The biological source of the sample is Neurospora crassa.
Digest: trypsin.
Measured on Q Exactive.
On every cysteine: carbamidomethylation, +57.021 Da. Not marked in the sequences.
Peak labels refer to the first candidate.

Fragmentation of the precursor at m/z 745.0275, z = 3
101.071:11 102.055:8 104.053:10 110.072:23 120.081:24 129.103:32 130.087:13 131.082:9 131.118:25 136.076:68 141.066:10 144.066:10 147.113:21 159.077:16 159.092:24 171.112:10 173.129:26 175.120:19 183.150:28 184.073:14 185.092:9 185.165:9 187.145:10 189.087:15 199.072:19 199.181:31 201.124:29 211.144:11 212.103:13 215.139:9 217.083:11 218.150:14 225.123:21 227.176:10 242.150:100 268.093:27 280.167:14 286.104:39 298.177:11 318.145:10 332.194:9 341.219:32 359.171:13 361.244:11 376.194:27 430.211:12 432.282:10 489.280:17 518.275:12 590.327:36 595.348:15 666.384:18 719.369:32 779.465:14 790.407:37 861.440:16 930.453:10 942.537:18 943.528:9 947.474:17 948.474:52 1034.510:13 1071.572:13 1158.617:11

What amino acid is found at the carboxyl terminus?
R, arginine.

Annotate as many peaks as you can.
136.076 (imm. Y), 948.474 (y9), 790.407 (y7), 590.327 (y5), 719.369 (y6), 376.194 (y3), 175.120 (y1), 489.280 (y4), 159.077 (b2), 861.440 (y8), 280.167 (internal SPI-18), 212.103 (b3-18), 359.171 (y3-17), 298.177 (internal SPI), 1158.617 (y11), 141.066 (b2-18), 104.053 (imm. M), 131.082 (a2), 102.055 (imm. E)

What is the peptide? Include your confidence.
GTATYYSIMSPISAAETISNR (confidence 0.99)